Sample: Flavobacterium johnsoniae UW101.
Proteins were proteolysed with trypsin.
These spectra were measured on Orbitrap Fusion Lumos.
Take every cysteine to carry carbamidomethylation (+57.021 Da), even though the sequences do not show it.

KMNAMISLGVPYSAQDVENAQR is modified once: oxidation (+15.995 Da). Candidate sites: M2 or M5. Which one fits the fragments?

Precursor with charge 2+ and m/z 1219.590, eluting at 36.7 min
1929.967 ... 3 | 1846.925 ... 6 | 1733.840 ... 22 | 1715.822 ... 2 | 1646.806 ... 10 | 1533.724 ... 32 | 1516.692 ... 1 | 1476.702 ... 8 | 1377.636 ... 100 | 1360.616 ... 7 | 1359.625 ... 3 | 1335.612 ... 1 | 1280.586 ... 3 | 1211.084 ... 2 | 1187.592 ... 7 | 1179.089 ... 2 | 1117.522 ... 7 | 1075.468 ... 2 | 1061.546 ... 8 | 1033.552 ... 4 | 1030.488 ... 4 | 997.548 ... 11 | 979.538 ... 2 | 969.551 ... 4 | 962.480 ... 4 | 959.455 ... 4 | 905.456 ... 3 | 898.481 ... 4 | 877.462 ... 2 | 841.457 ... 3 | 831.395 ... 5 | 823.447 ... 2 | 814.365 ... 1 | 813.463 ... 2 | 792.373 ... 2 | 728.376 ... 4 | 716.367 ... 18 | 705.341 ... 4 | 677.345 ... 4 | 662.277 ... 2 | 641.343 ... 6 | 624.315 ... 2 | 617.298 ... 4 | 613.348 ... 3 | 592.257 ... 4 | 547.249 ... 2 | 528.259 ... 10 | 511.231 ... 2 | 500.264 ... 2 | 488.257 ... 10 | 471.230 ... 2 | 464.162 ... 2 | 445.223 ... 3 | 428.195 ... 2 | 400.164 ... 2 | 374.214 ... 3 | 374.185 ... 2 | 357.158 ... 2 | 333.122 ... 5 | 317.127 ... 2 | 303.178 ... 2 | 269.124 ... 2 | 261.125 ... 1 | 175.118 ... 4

The modification resides on M5; written in full, KMNAM(ox)ISLGVPYSAQDVENAQR. The fragment evidence, b_3 at 374.185 and b_4 at 445.223, agrees with M5 but not with M2.

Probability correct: 99%
Peak annotations:
ion	m/z
y_1	175.118
y_2	303.178
y_3	374.214
y_4	488.257
y_5	617.298
y_6	716.367
y_7	831.395
y_8	959.455
y_9	1030.488
y_10	1117.522
y_11	1280.586
y_12	1377.636
y_13	1476.702
y_14	1533.724
y_15	1646.806
y_16	1733.840
y_17	1846.925
b_3	374.185
b_4	445.223
b_5	592.257
b_6	705.341
b_7	792.373
b_8	905.456
b_9	962.480
b_10	1061.546
y_4-NH3	471.230
y_7-NH3	814.365
y_12-H2O	1359.625
y_12-NH3	1360.616
y_14-NH3	1516.692
y_16-H2O	1715.822
y_18-CH4SO	1929.967
b_3-NH3	357.158
b_4-NH3	428.195
b_5-CH4SO	528.259
b_6-CH4SO	641.343
b_7-CH4SO	728.376
b_8-CH4SO	841.457
b_9-CH4SO	898.481
b_10-CH4SO	997.548
a_6	677.345
a_8	877.462
a_10	1033.552
precursor-CH4SO(2+)	1187.592
precursor-NH3(2+)	1211.084
internal-M(ox)I	261.125
internal-MNA	317.127
internal-NAM(ox)	333.122
internal-MNAM(ox)	464.162
internal-PYSAQ	547.249
internal-PYSAQD	662.277